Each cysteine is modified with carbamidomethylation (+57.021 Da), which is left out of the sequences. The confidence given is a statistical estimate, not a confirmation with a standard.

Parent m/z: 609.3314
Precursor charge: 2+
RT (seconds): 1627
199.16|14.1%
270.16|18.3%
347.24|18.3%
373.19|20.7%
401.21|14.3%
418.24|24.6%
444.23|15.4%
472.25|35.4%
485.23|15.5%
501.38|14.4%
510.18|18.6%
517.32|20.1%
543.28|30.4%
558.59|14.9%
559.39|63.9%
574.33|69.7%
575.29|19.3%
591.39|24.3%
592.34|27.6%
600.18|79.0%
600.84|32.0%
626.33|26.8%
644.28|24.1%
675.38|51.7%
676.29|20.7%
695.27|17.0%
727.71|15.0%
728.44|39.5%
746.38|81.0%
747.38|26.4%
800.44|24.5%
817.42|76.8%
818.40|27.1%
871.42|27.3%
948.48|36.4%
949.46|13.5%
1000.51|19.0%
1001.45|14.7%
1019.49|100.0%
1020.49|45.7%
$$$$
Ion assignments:
b2: 199.16
b3: 270.16
y3: 347.24
a4: 373.19
b4: 401.21
y4: 418.24
a5: 444.23
b5: 472.25
y11-H2O²⁺: 501.38
y11²⁺: 510.18
y5: 517.32
b6: 543.28
y6: 574.33
y6 13C: 575.29
p-H2O²⁺: 600.18
b7-H2O: 626.33
b7: 644.28
y7: 675.38
y7 13C: 676.29
y8: 746.38
y8 13C: 747.38
b9: 800.44
y9: 817.42
y9 13C: 818.40
b10: 871.42
y10: 948.48
y10 13C: 949.46
b11: 1000.51
b11 13C: 1001.45
y11: 1019.49
y11 13C: 1020.49
Top candidate: VVAMAATGVAEAK
Estimated confidence: almost certain
Alternatives: nothing close
Chemical formula: C52H92N14O17S
Error: -0.3 ppm
Bonds covered: 10 of 12
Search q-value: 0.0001
From protein: Gfo/Idh/MocA-like oxidoreductase N-terminal domain-containing protein (CHLRE_07g342750v5, A0A2K3DKJ3)
Order taken from the database: A12-K13

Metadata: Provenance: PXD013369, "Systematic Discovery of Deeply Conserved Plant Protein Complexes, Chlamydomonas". Species sampled: Chlamydomonas reinhardtii. Recorded for this sample: run type: fraction series; material: whole cells; fraction: 50. The proteins had been digested by trypsin. The fragmentation method was CID. Low-resolution MS/MS; allow 0.5 m/z on fragment masses.